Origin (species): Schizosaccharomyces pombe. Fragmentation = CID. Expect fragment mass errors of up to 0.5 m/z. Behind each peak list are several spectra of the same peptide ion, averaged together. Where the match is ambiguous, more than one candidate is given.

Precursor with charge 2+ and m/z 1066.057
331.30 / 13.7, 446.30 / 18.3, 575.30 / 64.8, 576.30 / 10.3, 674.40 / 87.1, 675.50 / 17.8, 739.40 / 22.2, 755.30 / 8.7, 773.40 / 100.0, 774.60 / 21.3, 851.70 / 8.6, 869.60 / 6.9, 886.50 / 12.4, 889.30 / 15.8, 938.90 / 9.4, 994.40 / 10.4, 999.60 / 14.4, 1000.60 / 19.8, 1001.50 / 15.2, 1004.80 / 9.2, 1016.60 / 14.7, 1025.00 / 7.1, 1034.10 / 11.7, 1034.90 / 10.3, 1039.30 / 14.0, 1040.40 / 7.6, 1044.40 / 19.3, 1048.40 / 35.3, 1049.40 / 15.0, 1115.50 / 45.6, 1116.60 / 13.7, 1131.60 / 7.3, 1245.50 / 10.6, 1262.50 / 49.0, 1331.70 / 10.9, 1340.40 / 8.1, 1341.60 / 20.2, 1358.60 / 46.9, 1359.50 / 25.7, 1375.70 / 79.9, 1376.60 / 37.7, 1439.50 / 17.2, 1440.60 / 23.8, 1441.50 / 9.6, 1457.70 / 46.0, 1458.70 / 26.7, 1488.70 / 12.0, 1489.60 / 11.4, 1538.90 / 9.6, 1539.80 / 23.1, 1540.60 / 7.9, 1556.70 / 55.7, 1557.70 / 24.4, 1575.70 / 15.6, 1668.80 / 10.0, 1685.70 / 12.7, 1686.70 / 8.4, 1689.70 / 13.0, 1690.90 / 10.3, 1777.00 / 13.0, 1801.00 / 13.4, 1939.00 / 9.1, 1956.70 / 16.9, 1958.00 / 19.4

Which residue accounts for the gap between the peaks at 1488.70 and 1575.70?
The peaks are 87.00 apart, matching serine (S) with residue mass 87.03.

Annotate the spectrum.
331.30: y3 +GVR | 446.30: y4 +D | 575.30: y5 +E | 674.40: y6 +V | 773.40: y7 +V | 886.50: y8 +I | 1000.60: y9 +N | 1115.50: y10 +D | 1262.50: y11 +M(ox) | 1375.70: y12 +L | 1488.70: y13 +I | 1575.70: y14 +S | 1689.70: y15 +N | 1777.00: y16 +S | 889.30: y16++ | 1016.60: b10 | 1131.60: b11 +D | 1358.60: b13 +NI | 1457.70: b14 +V | 1556.70: b15 +V | 1685.70: b16 +E | 1801.00: b17 +D | 755.30: y7-H2O | 1958.00: y18-NH3 | 739.40: b8-NH3 | 999.60: b10-NH3 | 1341.60: b13-NH3 | 1440.60: b14-NH3 | 1538.90: b15-H2O | 1539.80: b15-NH3 | 1668.80: b16-NH3 | 1939.00: b19-H2O | 1245.50: b12 or y11-NH3 | 576.30: y5 13C | 675.50: y6 13C | 774.60: y7 13C | 1001.50: y9 13C | 1116.60: y10 13C | 1359.50: b13 13C | 1376.60: y12 13C | 1441.50: b14-NH3 13C | 1458.70: b14 13C | 1489.60: y13 13C | 1557.70: b15 13C | 1686.70: b16 13C

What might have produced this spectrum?
GVVVSNSILM(ox)DNIVVEDGVR
Confidence: near certain

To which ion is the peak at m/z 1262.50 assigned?
That peak, m/z 1262.50, is y11: the last 11 residues (MDNIVVEDGVR), charge 1+.

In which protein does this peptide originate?
Translation initiation factor eIF2B subunit gamma (tif223, P56288), residues 388 to 407.